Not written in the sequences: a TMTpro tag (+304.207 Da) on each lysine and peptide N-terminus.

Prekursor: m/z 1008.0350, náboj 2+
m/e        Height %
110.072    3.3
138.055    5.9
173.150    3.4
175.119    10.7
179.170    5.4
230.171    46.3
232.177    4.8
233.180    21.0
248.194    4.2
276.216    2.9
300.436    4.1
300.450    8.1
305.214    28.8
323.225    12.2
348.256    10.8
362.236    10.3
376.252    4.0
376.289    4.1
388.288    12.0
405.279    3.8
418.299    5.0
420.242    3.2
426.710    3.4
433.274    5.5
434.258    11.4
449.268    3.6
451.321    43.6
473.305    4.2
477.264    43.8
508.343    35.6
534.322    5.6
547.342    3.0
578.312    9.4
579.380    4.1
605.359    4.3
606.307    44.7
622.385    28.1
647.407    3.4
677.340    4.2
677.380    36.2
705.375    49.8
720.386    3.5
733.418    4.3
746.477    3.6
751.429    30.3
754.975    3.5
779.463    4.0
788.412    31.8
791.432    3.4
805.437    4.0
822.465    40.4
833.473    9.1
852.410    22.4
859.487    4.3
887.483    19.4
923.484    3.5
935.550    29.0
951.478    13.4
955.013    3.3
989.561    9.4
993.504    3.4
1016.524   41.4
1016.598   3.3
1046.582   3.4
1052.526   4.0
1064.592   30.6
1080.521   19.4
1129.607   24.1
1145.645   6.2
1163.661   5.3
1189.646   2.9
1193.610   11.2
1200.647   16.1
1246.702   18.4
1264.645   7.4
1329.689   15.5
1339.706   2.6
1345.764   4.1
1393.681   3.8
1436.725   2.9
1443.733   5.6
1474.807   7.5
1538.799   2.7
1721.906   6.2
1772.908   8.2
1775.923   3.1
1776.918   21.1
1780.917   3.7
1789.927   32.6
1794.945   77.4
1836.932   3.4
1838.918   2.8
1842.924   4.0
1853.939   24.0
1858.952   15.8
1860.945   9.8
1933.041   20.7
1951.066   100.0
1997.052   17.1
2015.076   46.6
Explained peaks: 451.321 (y1), 508.343 (y2), 622.385 (y3), 751.429 (y4), 822.465 (y5), 935.550 (y6), 1064.592 (y7), 1163.661 (y8), 1538.799 (y11), 362.236 (b1), 477.264 (b2), 606.307 (b3), 705.375 (b4), 852.410 (b5), 951.478 (b6), 1080.521 (b7), 1193.610 (b8), 1264.645 (b9), 1393.681 (b10), 605.359 (y3-NH3), 733.418 (y4-H2O), 805.437 (y5-NH3), 1046.582 (y7-H2O), 1145.645 (y8-H2O), 1246.702 (y9-CH4SO), 1345.764 (y10-CH4SO), 1474.807 (y11-CH4SO), 788.412 (b5-CH4SO), 887.483 (b6-CH4SO), 1016.524 (b7-CH4SO), 1129.607 (b8-CH4SO), 1200.647 (b9-CH4SO), 1329.689 (b10-CH4SO), 1443.733 (b11-CH4SO), 449.268 (a2), 578.312 (a3), 677.380 (a4), 923.484 (a6), 1052.526 (a7), 2015.076 (parent), 305.214 (cleaved tag)
Peptide: GDEVM[+15.9949]VELAENGK (99%)
Modifications: oxidation on M5; Monoisotopic mass: 2014.0538 Da; Mass error: +0.8 ppm; Intensity explained: 56%; Protein: Myosin-10 (MYH10, P35580); Location: 55-67; Species: Homo sapiens; Measured neutral mass: 2014.055 Da; Order taken from the database: none

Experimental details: The sample was prepared from Homo sapiens. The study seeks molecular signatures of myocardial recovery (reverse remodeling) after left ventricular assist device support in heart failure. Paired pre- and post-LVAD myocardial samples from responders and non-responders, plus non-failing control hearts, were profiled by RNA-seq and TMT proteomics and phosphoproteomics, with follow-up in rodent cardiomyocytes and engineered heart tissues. Proteolysis was carried out with trypsin. Spectrometer: Q Exactive HF-X. Fragment m/z values are singly charged equivalents where a charge could be assigned, and as recorded otherwise.